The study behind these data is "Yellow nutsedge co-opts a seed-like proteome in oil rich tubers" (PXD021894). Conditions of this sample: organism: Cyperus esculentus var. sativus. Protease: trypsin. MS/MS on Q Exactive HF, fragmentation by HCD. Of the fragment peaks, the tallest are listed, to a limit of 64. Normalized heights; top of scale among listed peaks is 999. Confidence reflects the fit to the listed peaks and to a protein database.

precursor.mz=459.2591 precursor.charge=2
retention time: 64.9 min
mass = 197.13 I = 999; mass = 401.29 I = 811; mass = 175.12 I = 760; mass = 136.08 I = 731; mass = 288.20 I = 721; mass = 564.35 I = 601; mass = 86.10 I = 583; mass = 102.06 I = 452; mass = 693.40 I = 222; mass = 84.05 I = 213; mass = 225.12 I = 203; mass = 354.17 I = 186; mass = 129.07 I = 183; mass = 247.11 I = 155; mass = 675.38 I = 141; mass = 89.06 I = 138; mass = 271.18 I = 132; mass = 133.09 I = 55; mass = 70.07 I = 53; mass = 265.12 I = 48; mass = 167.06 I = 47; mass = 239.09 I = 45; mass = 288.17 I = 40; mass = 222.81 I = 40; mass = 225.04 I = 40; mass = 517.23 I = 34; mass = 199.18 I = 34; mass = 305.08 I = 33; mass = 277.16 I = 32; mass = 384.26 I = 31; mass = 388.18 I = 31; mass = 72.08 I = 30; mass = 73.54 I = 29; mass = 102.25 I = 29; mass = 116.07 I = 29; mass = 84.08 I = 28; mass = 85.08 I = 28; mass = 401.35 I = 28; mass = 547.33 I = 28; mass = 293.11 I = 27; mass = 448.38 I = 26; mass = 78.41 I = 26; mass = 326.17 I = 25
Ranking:
1) [-17.0265]-QLEYIIR (50%)
2) [-17.0265]-QIEYLLR (50%)
The I/L forms fit the peaks equally well.
Observed mass: 916.504 Da
Fragment assignments under the best match:
175.12  y1+
288.20  y2+
401.29  y3+
564.35  y4+
693.40  y5+
225.12  b2+
354.17  b3+
517.23  b4+
271.18  y2-NH3+
384.26  y3-NH3+
547.33  y4-NH3+
675.38  y5-H2O+
84.05  a1+
197.13  a2+
326.17  a3+
265.12  int. EY-CO
277.16  int. YI
293.11  int. EY
86.10  imm. L/I
102.06  imm. E
136.08  imm. Y